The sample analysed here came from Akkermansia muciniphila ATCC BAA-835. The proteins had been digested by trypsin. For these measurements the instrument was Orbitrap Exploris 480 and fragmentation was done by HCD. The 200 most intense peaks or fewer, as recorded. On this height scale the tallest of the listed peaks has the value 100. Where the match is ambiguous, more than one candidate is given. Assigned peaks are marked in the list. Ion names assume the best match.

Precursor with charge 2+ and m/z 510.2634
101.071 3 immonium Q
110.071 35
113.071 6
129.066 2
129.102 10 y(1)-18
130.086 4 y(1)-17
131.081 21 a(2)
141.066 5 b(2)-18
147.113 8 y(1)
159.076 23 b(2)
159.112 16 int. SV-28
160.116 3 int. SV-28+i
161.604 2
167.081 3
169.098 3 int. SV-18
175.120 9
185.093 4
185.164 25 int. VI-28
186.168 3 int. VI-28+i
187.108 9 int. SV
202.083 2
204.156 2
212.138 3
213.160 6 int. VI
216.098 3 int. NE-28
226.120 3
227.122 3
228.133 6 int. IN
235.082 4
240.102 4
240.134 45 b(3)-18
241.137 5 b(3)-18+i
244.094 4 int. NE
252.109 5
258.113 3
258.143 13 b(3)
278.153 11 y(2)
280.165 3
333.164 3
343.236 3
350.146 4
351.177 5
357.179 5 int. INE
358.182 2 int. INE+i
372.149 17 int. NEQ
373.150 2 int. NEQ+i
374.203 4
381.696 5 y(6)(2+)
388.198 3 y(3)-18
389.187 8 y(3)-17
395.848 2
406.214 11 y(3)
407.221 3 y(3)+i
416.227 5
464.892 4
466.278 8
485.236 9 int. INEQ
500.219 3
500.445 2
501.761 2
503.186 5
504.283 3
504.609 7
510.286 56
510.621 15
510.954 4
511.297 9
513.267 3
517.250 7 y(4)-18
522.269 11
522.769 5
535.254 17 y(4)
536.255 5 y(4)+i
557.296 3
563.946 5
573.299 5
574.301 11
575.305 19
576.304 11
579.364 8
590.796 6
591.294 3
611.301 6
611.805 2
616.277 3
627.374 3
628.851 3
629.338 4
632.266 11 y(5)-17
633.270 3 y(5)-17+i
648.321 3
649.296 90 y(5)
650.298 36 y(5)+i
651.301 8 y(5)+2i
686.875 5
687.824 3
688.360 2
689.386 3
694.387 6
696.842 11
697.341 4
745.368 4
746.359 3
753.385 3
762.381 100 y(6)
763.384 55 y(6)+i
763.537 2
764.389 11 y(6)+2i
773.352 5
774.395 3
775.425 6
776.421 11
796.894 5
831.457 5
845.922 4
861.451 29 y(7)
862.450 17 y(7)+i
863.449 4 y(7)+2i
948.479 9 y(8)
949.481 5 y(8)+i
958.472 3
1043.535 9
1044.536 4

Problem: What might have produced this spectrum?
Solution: ASVINEQMK
Match confidence: 99%
Likely co-fragmented peptide: VNHPSLPDHPDHDLYKR (4+, m/z 510.76): y(1) 175.120, b(3) 351.177, y(3) 466.278, y(4) 579.364, y(5) 694.387